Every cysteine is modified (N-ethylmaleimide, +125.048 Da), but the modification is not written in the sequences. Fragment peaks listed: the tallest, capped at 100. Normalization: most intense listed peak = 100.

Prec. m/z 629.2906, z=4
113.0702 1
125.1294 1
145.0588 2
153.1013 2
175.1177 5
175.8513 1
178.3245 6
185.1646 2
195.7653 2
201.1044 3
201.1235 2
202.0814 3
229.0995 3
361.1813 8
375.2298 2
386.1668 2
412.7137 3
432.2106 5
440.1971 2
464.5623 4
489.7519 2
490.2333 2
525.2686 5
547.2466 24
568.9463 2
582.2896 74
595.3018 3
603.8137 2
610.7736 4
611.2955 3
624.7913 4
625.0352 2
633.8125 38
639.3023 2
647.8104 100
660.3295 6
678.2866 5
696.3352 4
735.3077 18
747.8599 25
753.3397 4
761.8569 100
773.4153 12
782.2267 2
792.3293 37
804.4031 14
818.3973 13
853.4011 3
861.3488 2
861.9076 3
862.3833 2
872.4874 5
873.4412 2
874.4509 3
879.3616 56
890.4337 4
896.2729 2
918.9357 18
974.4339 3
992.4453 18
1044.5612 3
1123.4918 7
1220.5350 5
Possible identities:
  RMPRPGEPGANMPMLSGGMGEGER | 99%
Modifications: none; Chemical formula: C101H168N34O33S4; Monoisotopic mass: 2513.1396 Da; Matched intensity: 79%; Bond coverage: 14 of 23; Source protein: Uncharacterized protein (AAT19DRAFT_12807, A0A2T0ACQ0); Protein positions: 45-68; Organism: Rhodotorula toruloides; Measured neutral mass: 2513.133 Da; Residues the ladder does not order: R1-E7, P8-G9, G20-E21, G22-E23
Interpreted peaks: 761.8569 -> b14^2; 647.8104 -> b12^2; 582.2896 -> b11^2; 879.3616 -> y9; 792.3293 -> y8; 547.2466 -> y5; 918.9357 -> b18^2; 992.4453 -> y10; 735.3077 -> y7; 818.3973 -> b15^2; 361.1813 -> y3; 1123.4918 -> y11; 678.2866 -> y6; 1220.5350 -> y12; 525.2686 -> b10^2; 432.2106 -> b12^3; 175.1177 -> y1; 890.4337 -> b17^2; 610.7736 -> y12^2; 624.7913 -> parent-H2O^4; 753.3397 -> b14-NH3^2; 464.5623 -> b13^3; 696.3352 -> b13^2; 229.0995 -> internal MP; 974.4339 -> y10-H2O; 201.1044 -> internal MP-CO; 412.7137 -> b7^2; 202.0814 -> internal SGG; 853.4011 -> b16-NH3^2; 861.9076 -> b16^2; 489.7519 -> b9^2; 861.3488 -> y9-H2O; 145.0588 -> internal SG; 639.3023 -> b12-NH3^2; 625.0352 -> parent-NH3^4; 201.1235 -> internal LS
Further peaks fit a co-eluting peptide: VGNDVIDLEGAR [z=2] - 386.1668 -> b4; 660.3295 -> y6; 773.4153 -> y7; 872.4874 -> y8

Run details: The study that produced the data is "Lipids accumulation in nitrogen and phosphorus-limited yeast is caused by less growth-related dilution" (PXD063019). The study's record names Yarrowia lipolytica and Rhodotorula toruloides. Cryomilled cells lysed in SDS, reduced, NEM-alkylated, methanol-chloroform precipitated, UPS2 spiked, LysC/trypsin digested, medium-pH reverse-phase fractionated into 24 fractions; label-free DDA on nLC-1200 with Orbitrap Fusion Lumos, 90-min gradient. The sample: strain: IFO0880; material: cells; method: label-free data-dependent acquisition, Orbitrap Fusion Lumos. Proteins were subjected to digestion with trypsin. How were the ions fragmented? By HCD.